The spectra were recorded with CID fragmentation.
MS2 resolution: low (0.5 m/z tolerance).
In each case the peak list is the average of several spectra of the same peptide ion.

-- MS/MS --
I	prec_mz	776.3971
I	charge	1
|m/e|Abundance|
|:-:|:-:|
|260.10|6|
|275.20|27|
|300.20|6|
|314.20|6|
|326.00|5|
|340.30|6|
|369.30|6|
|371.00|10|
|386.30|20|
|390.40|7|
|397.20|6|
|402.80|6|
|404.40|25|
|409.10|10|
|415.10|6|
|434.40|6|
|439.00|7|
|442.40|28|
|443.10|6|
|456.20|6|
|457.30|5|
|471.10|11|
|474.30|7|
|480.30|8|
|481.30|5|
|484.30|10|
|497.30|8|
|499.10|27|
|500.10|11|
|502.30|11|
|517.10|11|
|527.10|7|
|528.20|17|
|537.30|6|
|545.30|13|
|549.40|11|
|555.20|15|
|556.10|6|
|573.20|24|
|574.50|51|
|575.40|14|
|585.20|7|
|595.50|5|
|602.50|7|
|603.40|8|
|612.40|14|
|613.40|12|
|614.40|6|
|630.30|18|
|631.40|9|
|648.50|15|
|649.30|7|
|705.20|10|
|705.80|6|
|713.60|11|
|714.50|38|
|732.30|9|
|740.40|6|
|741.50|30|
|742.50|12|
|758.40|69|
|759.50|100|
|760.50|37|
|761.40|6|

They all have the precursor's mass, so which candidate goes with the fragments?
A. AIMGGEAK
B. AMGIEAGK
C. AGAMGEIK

Choice B (AMGIEAGK).

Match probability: 0.99
Annotation:
- 275.20: y3
- 574.50: y6
- 502.30: b5
- 573.20: b6
- 630.30: b7
- 386.30: y4-H2O
- 484.30: b5-H2O
- 555.20: b6-H2O
- 612.40: b7-H2O
- 545.30: a6
- 758.40: precursor-H2O
- 556.10: b6-H2O isotope
- 575.40: y6 isotope
- 631.40: b7 isotope